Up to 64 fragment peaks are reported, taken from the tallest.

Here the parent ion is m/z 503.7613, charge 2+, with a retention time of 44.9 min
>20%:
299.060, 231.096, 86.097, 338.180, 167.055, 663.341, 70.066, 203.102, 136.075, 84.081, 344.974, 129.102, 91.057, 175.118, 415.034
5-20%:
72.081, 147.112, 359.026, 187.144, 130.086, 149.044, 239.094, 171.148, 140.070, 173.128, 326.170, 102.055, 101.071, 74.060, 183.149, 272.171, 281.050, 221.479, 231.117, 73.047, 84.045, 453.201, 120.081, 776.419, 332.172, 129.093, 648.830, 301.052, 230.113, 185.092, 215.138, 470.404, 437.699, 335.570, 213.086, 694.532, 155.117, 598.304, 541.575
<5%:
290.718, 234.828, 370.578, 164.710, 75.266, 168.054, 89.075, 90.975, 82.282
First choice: TEIPLDYR
Certainty: 99%
Modified residues: none | Theoretical neutral mass: 1005.5131 Da | Error: -5.0 ppm | Intensity explained: 46% | Bond coverage: 5 of 7 | Source protein: Putative ABC transporter, auxiliary component, ATP-dependent toluene efflux transporter (NITMOv2_0724, A0A0K2G898) | Protein's organism: Nitrospira moscoviensis
Fragment assignments: Imm-P (70.07) | a1 (74.06) | Imm-E-H2O (84.05) | Imm-L/I (86.10) | Imm-E (102.06) | Imm-Y (136.08) | y1 (175.12) | a2 (203.10) | b2-H2O (213.09) | b2 (231.10) | b3-H2O (326.17) | y5++ (332.17) | y2 (338.18) | y3 (453.20) | y5 (663.34) | y6 (776.42)

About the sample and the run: The sample was prepared from Nitrospira moscoviensis. Experimental condition: run type: fraction series; strain: M-1; genome: NZ_CP011801.1; material: cells; medium: NOB mineral salts medium with nitrite; setting: membrane bioreactor, steady state; extract: soluble protein fraction, high pH reversed-phase fractionated; fraction: high pH fraction 2. The proteins underwent trypsin digestion. Data were collected on Q Exactive.